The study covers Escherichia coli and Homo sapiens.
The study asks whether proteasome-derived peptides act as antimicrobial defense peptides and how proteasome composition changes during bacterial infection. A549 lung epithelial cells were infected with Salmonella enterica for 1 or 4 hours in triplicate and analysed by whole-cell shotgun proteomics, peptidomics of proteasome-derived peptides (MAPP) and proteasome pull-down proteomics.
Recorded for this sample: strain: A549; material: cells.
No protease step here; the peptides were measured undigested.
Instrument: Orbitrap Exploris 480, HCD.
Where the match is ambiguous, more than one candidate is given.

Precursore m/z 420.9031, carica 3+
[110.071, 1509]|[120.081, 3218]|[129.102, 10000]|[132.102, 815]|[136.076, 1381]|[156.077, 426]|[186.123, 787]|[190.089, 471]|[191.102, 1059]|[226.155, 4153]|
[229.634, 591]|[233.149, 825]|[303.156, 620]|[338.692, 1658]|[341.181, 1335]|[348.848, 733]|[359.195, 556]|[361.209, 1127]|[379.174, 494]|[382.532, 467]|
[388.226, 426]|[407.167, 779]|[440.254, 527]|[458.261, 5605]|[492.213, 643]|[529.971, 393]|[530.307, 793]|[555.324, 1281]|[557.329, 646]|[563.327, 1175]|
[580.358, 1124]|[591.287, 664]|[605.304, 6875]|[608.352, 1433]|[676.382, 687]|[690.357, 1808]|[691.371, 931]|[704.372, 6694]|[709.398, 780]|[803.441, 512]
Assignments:
361.209,y(3)+ +KDV
458.261,y(4)+ +P
229.634,y(4)++
557.329,y(5)+ +V
605.304,b(5)+
303.156,b(5)++
704.372,b(6)+ +V
803.441,b(7)+ +V
440.254,y(4)-H2O+
676.382,a(6)+
341.181,int(PKD)
136.076,immonium Y
Peptide call: LYRGDVVPKDV
Confidence in the match: 0.90
Other candidates: -
PTMs: none
Molecular formula: C57H93N15O17
Theoretical neutral mass: 1259.6874 Da
Error: +0.1 ppm
Share of listed intensity explained: 40%
Neutral mass: 1259.687 Da